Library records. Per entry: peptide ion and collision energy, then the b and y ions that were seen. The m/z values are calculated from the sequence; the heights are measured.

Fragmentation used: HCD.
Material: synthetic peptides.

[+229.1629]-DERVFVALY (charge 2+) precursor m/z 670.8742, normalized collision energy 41
182.081	322	y1
295.165	145	y2
345.197	532	b1
365.208	177	b4^2+
438.742	870	b5^2+
488.277	677	b6^2+
523.795	677	b7^2+
580.337	129	b8^2+
630.341	113	b3
729.409	81	b4
867.509	177	y7
876.478	226	b5
975.546	290	b6
996.551	999	y8
1046.583	258	b7

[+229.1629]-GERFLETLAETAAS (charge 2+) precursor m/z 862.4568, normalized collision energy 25
177.087	37	y2
349.172	37	y4
588.335	74	b8^2+
623.853	74	b9^2+
688.375	296	b10^2+
738.898	518	b11^2+
774.417	851	b12^2+
809.936	999	b13^2+
1375.742	37	b10

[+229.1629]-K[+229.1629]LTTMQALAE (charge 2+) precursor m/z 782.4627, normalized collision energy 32
148.060	30	y1
219.098	60	y2
517.328	100	b5^2+
581.357	689	b6^2+
587.428	30	b1
616.875	999	b7^2+
673.418	350	b8^2+
708.936	130	b9^2+
801.560	10	b3
902.608	20	b4
1033.648	30	b5
1161.707	30	b6
1232.744	30	b7

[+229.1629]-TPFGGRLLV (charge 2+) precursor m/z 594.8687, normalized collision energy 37
118.086	20	y1
231.170	110	y2
331.218	779	b1
423.245	370	b6^2+
429.763	20	y8^2+
479.787	90	b7^2+
536.329	170	b8^2+
557.377	20	y5
575.339	140	b3
614.398	80	y6
632.361	80	b4
689.382	50	b5
761.467	80	y7
858.520	999	y8